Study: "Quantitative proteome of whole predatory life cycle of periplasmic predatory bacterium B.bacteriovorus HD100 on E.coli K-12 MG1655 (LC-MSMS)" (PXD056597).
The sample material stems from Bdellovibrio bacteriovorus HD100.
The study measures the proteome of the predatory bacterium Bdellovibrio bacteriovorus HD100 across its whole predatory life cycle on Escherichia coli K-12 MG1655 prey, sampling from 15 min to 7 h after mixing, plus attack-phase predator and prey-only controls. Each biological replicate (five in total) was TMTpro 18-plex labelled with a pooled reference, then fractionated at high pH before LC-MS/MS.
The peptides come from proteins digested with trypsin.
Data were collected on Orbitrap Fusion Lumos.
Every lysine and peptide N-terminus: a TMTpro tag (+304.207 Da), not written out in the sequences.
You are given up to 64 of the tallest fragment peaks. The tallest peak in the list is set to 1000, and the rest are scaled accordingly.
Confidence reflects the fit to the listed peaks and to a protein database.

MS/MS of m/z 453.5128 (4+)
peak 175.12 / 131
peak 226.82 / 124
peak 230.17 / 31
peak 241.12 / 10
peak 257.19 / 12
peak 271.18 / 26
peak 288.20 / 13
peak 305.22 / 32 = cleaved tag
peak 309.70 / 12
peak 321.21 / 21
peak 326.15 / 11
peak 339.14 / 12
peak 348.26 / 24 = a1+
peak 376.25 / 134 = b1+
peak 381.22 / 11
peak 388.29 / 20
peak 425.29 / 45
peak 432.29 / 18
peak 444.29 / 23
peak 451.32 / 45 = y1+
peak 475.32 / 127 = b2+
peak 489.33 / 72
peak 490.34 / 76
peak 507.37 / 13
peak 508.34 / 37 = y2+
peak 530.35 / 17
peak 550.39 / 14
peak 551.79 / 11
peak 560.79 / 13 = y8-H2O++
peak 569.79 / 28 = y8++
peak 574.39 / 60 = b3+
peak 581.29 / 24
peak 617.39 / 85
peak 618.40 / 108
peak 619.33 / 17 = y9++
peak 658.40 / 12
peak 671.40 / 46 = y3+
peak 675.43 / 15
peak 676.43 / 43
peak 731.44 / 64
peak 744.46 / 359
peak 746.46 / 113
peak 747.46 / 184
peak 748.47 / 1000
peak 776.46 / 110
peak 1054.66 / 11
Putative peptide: AVVVGGDHTYGK [secure, 99%]
Chemical formula: C69[13C]14H133N17[15N]4O23
Precursor error: -0.7 ppm
Bond coverage: 7 of 11
Protein's organism: Bdellovibrio bacteriovorus